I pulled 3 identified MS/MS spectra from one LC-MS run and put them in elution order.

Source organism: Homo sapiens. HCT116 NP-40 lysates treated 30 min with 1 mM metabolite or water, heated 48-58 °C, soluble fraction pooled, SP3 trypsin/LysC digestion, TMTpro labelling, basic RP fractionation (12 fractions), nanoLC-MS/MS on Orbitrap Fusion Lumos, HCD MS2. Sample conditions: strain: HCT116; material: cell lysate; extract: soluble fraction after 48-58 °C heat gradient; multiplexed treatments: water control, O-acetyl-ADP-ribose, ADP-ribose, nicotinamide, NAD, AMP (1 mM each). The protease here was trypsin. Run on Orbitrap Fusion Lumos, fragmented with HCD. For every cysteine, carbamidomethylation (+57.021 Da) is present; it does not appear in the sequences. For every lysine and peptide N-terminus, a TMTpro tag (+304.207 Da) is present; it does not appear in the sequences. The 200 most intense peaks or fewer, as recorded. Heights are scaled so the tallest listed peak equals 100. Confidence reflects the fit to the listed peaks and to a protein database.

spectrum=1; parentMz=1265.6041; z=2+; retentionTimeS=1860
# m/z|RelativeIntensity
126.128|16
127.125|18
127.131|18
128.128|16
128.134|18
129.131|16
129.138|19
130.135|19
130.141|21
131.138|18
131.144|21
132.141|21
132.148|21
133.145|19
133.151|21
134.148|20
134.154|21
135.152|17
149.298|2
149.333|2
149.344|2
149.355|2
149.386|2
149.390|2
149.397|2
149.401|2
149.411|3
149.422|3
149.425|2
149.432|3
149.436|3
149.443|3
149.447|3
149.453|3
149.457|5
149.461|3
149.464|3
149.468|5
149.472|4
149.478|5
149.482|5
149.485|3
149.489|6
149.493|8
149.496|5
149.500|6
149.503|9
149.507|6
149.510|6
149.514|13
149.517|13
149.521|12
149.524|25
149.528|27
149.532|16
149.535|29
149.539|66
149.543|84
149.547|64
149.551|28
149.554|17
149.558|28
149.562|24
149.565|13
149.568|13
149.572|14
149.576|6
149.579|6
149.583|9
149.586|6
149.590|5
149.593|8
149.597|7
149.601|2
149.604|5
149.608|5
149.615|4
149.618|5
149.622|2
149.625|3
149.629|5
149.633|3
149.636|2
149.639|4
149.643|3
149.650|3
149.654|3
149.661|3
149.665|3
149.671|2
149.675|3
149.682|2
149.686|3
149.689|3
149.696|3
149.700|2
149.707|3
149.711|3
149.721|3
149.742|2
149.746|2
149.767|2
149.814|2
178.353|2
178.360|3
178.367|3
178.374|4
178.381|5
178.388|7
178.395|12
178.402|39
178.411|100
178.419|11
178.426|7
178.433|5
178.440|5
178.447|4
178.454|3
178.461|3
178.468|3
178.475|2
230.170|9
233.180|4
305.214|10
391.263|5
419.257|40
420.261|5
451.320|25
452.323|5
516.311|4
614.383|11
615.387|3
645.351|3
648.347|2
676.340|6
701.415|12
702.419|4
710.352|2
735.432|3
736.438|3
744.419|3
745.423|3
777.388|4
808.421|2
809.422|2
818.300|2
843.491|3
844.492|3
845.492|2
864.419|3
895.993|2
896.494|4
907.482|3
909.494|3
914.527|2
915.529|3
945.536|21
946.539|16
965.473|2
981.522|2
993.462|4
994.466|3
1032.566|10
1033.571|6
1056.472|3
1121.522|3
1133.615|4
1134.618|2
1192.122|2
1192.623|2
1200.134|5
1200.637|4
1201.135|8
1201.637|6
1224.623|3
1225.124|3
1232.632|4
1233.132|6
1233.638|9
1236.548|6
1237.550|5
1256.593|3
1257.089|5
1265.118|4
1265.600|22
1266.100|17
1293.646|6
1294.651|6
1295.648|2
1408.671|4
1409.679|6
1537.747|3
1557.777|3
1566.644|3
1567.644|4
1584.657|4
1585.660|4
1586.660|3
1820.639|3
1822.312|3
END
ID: NPCTSEQN[+0.9840]CTSPFSYK via the M+1 peak - strong
Calculated mass: 2528.1809 Da
Species: Homo sapiens
Residues whose order the peaks leave open: P12-F13
Peaks accounted for:
y1 +K 451.320
y2 +Y 614.383
y3 +S 701.415
y5 +PF 945.536
y6 +S 1032.566
y7 +T 1133.615
y8 +C 1293.646
y9 +N[+0.9840] 1408.671
b1 +N 419.257
b2 +P 516.311
b3 +C 676.340
b4 +T 777.388
b5 +S 864.419
b6 +E 993.462
b7 +Q 1121.522
b8 +N[+0.9840] 1236.548
b11 +CTS 1584.657
b11-H2O 1566.644
b11-NH3 1567.644
a1 391.263
a3 648.347
a6 965.473
precursor-NH3++ 1256.593
whole tag 305.214
reporter 126.128
reporter 127.125
reporter 127.131
reporter 128.128
reporter 128.134
reporter 129.131
reporter 129.138
reporter 130.135
reporter 130.141
reporter 131.138
reporter 131.144
reporter 132.141
reporter 132.148
reporter 133.145
reporter 133.151
reporter 134.148
reporter 134.154
reporter 135.152
b1 13C 420.261
y1 13C 452.323
y2 13C 615.387
y3 13C 702.419
y5 13C 946.539
b6 13C 994.466
y6 13C 1033.571
y7 13C 1134.618
b8 13C 1237.550
precursor-NH3++ 13C 1257.089
y8 13C 1294.651
y8 13C2 1295.648
y9 13C 1409.679
b11 13C 1585.660
b11 13C2 1586.660

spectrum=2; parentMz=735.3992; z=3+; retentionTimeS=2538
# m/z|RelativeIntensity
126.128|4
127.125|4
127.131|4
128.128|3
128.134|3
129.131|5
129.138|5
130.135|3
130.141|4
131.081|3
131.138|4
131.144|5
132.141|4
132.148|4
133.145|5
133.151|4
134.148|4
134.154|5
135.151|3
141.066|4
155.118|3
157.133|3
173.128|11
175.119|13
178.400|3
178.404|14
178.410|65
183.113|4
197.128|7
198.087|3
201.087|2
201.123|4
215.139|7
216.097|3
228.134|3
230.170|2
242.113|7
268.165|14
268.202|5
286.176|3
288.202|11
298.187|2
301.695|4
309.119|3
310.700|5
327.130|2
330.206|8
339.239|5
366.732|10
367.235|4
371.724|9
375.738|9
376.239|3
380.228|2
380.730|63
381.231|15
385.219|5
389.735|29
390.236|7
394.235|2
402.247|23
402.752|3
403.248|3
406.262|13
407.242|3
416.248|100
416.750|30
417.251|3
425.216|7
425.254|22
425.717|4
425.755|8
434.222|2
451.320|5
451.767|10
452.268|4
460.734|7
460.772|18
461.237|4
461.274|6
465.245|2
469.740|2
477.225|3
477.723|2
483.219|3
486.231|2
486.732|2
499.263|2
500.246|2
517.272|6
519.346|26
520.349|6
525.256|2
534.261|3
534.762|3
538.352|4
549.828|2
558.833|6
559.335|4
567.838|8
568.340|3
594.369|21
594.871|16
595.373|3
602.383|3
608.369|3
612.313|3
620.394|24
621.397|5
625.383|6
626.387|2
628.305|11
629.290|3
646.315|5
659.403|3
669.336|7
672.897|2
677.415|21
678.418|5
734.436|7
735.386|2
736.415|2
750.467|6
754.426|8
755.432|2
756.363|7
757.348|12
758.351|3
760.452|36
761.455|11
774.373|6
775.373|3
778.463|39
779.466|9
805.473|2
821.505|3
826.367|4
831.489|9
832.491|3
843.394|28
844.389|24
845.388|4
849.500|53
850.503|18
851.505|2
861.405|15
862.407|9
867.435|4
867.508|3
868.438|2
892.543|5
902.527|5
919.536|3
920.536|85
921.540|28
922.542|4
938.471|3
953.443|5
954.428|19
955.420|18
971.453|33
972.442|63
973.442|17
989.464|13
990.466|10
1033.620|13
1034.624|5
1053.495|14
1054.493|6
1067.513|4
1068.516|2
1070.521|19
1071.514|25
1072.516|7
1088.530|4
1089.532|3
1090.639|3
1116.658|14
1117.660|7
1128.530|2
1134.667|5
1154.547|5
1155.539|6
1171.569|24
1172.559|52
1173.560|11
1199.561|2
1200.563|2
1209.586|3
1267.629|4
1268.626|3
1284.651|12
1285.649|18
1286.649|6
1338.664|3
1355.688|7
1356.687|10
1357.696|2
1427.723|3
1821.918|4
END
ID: TLTGTAALTVQS[-18.0106]QEDNLR - strong
Calculated mass: 2203.1769 Da
Species: Homo sapiens
Residues whose order the peaks leave open: none
Peaks accounted for:
y1 +R 175.119
y2 +L 288.202
y3 +N 402.247
y4 +D 517.272
y5 +E 646.315
y6 +Q 774.373
y7 +S[-18.0106] 843.394
y8 +Q 971.453
y8++ 486.231
y9 +V 1070.521
y10 +T 1171.569
y11 +L 1284.651
y12 +A 1355.688
b1 +T 406.262
b2 +L 519.346
b3 +T 620.394
b4 +G 677.415
b5 +T 778.463
b6 +A 849.500
b7 +A 920.536
b8 +L 1033.620
b9 +T 1134.667
y3-NH3 385.219
y4-H2O 499.263
y4-NH3 500.246
y5-H2O 628.305
y5-NH3 629.290
y6-H2O 756.363
y6-NH3 757.348
y7-NH3 826.367
y8-H2O 953.443
y8-NH3 954.428
y8-H2O++ 477.225
y9-NH3 1053.495
y10-NH3 1154.547
y11-NH3 1267.629
y12-NH3 1338.664
b3-H2O 602.383
b4-H2O 659.403
b5-H2O 760.452
b6-H2O 831.489
b7-H2O 902.527
b9-H2O 1116.658
a5 750.467
a6 821.505
a7 892.543
int. TV-CO 173.128
int. TV-H2O 183.113
int. LT-H2O 197.128
int. QS[-18.0106] 198.087
int. TV 201.123
int. LT 215.139
int. VQ 228.134
int. ALT-H2O 268.165
int. ALT 286.176
int. S[-18.0106]QE-H2O 309.119
int. S[-18.0106]QE 327.130
int. VQS[-18.0106]Q 425.216
reporter 126.128
reporter 127.125
reporter 127.131
reporter 128.128
reporter 128.134
reporter 129.131
reporter 129.138
reporter 130.135
reporter 130.141
reporter 131.138
reporter 131.144
reporter 132.141
reporter 132.148
reporter 133.145
reporter 133.151
reporter 134.148
reporter 134.154
reporter 135.151
y3 13C 403.248
y8-H2O++ 13C 477.723
y8++ 13C 486.732
b2 13C 520.349
b3 13C 621.397
b4 13C 678.418
y6-NH3 13C 758.351
b5-H2O 13C 761.455
y6 13C 775.373
b5 13C 779.466
b6-H2O 13C 832.491
b6 13C 850.503
b6 13C2 851.505
b7 13C 921.540
b7 13C2 922.542
b8 13C 1034.624
y9-NH3 13C 1054.493
b9-H2O 13C 1117.660
y11-NH3 13C 1268.626
y11 13C 1285.649
y11 13C2 1286.649
y12 13C 1356.687
y12 13C2 1357.696

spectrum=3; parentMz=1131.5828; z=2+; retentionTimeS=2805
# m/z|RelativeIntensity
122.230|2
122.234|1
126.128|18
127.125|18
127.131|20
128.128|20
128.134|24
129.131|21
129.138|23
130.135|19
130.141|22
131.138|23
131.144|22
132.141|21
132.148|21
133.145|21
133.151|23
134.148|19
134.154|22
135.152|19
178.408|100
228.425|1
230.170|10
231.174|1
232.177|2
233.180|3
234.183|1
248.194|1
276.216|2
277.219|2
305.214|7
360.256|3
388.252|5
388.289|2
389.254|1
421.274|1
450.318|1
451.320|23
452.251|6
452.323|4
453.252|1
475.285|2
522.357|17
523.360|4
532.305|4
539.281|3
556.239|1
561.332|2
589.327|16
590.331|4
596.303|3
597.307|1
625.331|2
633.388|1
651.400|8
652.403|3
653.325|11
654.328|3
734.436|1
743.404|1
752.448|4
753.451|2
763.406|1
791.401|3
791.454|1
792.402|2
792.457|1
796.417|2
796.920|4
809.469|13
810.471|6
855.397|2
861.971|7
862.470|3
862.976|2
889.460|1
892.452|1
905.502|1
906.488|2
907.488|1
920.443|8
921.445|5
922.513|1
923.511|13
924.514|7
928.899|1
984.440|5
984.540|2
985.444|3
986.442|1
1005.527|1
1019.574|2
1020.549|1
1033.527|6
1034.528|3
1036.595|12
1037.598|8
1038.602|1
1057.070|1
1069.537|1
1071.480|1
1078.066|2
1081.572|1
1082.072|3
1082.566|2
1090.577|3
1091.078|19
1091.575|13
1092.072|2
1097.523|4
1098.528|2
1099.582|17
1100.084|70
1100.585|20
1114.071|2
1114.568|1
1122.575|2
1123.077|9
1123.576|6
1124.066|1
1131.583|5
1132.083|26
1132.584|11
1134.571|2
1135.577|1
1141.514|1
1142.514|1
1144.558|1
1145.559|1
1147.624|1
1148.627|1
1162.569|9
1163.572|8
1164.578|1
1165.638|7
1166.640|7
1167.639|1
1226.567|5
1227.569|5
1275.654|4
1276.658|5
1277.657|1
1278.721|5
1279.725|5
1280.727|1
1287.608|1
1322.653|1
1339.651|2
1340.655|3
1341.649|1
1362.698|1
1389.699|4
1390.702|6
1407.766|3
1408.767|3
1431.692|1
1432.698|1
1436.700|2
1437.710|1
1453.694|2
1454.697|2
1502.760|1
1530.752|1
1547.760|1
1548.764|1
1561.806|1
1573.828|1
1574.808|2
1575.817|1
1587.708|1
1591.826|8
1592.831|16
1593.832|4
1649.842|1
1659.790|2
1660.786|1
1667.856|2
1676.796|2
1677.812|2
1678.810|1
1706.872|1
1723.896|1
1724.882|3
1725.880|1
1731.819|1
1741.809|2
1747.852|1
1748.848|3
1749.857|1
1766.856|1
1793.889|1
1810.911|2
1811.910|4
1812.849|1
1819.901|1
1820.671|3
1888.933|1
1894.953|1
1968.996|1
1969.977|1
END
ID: M[+15.9949]SGGW[+15.9949]ELELNGTEAK - strong
Calculated mass: 2261.1495 Da
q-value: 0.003
Species: Homo sapiens
Residues whose order the peaks leave open: none
Peaks accounted for:
y1 +K 451.320
y2 +A 522.357
y3 +E 651.400
y4 +T 752.448
y5 +G 809.469
y6 +N 923.511
y7 +L 1036.595
y8 +E 1165.638
y9 +L 1278.721
y10 +E 1407.766
y13 +GGW[+15.9949] 1723.896
y14 +S 1810.911
b1 +M[+15.9949] 452.251
b2 +S 539.281
b3 +G 596.303
b4 +G 653.325
b5 +W[+15.9949] 855.397
b6 +E 984.440
b7 +L 1097.523
b8 +E 1226.567
b9 +L 1339.651
b10 +N 1453.694
y3-H2O 633.388
y4-H2O 734.436
y5-H2O 791.454
y6-H2O 905.502
y6-NH3 906.488
y7-NH3 1019.574
y8-H2O 1147.624
y11-H2O 1591.826
y11-H2O++ 796.417
y12-NH3 1649.842
y14-NH3 1793.889
b2-CH4SO 475.285
b3-CH4SO 532.305
b4-CH4SO 589.327
b5-CH4SO 791.401
b6-CH4SO 920.443
b7-CH4SO 1033.527
b8-CH4SO 1162.569
b9-CH4SO 1275.654
b10-CH4SO 1389.699
b12-CH4SO 1547.760
b14-CH4SO 1747.852
a4 625.331
a7 1069.537
precursor-CH4SO++ 1099.582
precursor-H2O++ 1122.575
precursor-NH3++ 1123.077
precursor++ 1131.583
whole tag 305.214
reporter 126.128
reporter 127.125
reporter 127.131
reporter 128.128
reporter 128.134
reporter 129.131
reporter 129.138
reporter 130.135
reporter 130.141
reporter 131.138
reporter 131.144
reporter 132.141
reporter 132.148
reporter 133.145
reporter 133.151
reporter 134.148
reporter 134.154
reporter 135.152
y1 13C 452.323
b1 13C 453.252
y2 13C 523.360
b4-CH4SO 13C 590.331
b3 13C 597.307
y3 13C 652.403
b4 13C 654.328
y4 13C 753.451
b5-CH4SO 13C 792.402
y5-H2O 13C 792.457
y11-H2O++ 13C 796.920
y5 13C 810.471
y6-NH3 13C 907.488
b6-CH4SO 13C 921.445
y6 13C 924.514
b6 13C 985.444
b6 13C2 986.442
b7-CH4SO 13C 1034.528
y7 13C 1037.598
y7 13C2 1038.602
b7 13C 1098.528
precursor-NH3++ 13C 1123.576
y8-H2O 13C 1148.627
b8-CH4SO 13C 1163.572
b8-CH4SO 13C2 1164.578
y8 13C 1166.640
y8 13C2 1167.639
b8 13C 1227.569
b9-CH4SO 13C 1276.658
b9-CH4SO 13C2 1277.657
y9 13C 1279.725
y9 13C2 1280.727
b9 13C 1340.655
b9 13C2 1341.649
b10-CH4SO 13C 1390.702
y10 13C 1408.767
b10 13C 1454.697
b12-CH4SO 13C 1548.764
y11-H2O 13C 1592.831
y11-H2O 13C2 1593.832
y14 13C 1811.910